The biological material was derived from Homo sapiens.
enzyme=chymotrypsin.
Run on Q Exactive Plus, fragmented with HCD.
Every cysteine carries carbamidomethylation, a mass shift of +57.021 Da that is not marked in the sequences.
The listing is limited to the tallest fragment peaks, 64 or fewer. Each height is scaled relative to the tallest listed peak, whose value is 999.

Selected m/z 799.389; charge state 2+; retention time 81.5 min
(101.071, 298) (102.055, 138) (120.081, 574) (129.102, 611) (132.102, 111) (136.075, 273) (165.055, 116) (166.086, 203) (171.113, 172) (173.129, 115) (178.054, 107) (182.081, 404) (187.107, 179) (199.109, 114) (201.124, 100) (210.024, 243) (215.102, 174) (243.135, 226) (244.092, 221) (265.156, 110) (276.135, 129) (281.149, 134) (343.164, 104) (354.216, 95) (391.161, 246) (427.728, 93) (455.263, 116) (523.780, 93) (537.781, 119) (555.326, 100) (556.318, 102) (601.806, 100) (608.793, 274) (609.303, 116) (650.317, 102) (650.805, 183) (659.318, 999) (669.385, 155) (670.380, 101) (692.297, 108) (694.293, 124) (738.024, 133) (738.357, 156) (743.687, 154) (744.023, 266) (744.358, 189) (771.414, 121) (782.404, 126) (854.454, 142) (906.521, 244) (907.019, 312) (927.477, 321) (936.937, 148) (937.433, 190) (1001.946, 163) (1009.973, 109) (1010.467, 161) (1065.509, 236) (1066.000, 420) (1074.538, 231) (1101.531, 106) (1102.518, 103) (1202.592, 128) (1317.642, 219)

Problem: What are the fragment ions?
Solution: y1 +Y (182.081) | y2 +V (281.149) | b2 +TP (199.109) | b4 +QK (455.263) | b5 +T (556.318) | b6 +L (669.385) | b8 +EE (927.477) | b9 +F (1074.538) | b9²⁺ (537.781) | b10 +Q (1202.592) | b10²⁺ (601.806) | b11 +D (1317.642) | b11²⁺ (659.318) | b11-H2O²⁺ (650.317) | b11-NH3²⁺ (650.805) | a2 (171.113) | PQK internal (354.216) | FQD internal (391.161) | immonium Q (101.071) | immonium E (102.055) | immonium F (120.081) | immonium Y (136.075)

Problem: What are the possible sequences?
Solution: TPQKTLEEFQDVY
Posterior probability: 99%

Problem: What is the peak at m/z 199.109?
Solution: For m/z 199.109, the assignment is b2: the first 2 residues (TP), charge 1+.

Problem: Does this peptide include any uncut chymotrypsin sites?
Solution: Number missed: 2, directly after L6 and F9.